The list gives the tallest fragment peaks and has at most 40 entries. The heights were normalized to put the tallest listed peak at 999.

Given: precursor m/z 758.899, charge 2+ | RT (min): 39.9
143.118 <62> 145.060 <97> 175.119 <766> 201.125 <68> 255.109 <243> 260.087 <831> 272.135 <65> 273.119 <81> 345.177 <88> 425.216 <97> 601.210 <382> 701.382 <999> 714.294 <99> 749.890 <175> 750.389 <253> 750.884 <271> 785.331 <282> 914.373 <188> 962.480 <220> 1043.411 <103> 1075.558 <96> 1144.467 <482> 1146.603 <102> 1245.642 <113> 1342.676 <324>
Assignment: DRVALSNMNLIDR (0.99)
Mods: none
Chemical formula: C62H109N21O21S
Explained intensity: 60%
Bonds covered: 6 of 12
Measured neutral mass: 1515.783 Da
Assignments:
| m/z | ion |
|---|---|
| 175.119 | y1 |
| 201.125 | LS internal |
| 255.109 | b2-17 |
| 272.135 | b2 |
| 273.119 | y2-17 |
| 425.216 | b4-17 |
| 701.382 | y12(2+) |
| 749.890 | precursor-18(2+) |
| 750.389 | precursor-17(2+) |
| 750.884 | precursor-17(2+) iso1 |
| 962.480 | y8 |
| 1075.558 | y9 |
| 1146.603 | y10 |
| 1245.642 | y11 |
| 1342.676 | b12 |

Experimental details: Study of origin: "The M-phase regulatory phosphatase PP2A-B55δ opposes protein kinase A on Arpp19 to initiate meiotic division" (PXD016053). The sample material stems from Xenopus laevis. The peptides result from digestion with trypsin. Instrument: Q Exactive Plus.